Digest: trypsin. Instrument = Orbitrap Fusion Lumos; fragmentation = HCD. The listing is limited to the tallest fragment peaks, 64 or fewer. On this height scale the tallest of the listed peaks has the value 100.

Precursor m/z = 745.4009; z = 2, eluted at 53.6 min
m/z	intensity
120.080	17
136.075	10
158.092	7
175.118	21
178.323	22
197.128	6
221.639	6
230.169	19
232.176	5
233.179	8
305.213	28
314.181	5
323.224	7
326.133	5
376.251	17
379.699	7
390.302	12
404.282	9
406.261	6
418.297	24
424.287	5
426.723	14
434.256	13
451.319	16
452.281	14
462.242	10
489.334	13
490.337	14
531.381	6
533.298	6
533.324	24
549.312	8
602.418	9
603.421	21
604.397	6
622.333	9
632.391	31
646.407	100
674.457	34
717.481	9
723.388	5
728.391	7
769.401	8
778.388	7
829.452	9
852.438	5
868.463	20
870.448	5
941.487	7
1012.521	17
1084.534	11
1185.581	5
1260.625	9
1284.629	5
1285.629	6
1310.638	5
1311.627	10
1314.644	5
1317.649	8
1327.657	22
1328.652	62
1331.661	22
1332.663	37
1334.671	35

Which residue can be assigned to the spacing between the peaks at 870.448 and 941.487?
The gap is 71.039, which matches alanine (A), residue mass 71.037.

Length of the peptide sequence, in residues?
A total of 11 residues.

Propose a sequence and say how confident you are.
  (tmtpro)-TSEFTAAFVGR (very high)

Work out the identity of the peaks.
120.080 is imm F; 158.092 is y1-NH3; 175.118 is y1; 305.213 is tag ion; 314.181 is y3-NH3; 406.261 is b1; 549.312 is y5; 622.333 is b3; 769.401 is b4; 852.438 is b5-H2O; 868.463 is y8; 870.448 is b5; 941.487 is b6; 1012.521 is b7; 1084.534 is y10

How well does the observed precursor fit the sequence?
Calculated m/z 745.4021 implies an error of -1.7 ppm.

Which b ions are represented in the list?
b1, b3, b4, b5, b6 and b7.

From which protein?
Importin-9 (IPO9, Q96P70), residues 755 to 765.

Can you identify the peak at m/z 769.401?
You are looking at b4 at m/z 769.401, which corresponds to the first 4 residues (TSEF), charge 1+.